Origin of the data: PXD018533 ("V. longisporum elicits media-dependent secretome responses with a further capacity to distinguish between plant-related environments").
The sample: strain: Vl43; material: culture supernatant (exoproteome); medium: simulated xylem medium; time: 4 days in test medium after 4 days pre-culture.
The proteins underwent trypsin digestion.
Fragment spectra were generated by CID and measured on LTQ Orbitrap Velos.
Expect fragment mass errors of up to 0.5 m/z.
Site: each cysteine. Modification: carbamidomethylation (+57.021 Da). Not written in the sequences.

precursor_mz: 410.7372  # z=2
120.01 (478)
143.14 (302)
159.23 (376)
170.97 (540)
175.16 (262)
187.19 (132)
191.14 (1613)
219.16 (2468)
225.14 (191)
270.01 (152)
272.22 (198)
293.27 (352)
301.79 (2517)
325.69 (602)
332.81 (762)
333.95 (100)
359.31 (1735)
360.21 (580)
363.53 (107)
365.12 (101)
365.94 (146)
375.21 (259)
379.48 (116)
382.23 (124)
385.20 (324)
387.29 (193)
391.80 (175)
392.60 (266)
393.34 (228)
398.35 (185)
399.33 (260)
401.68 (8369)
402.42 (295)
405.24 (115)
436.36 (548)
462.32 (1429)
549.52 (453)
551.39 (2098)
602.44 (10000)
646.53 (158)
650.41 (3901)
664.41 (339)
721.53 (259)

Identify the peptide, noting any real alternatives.
AVTFNIR
Estimated probability: 95%
Other contenders: none close

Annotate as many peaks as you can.
imm(F)	120.01
a2	143.14
b2	170.97
y1	175.16
y5++	325.69
y6++	375.21
y3-NH3	385.20
p-H2O++	401.68
y4	549.52
y5	650.41

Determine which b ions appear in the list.
b2.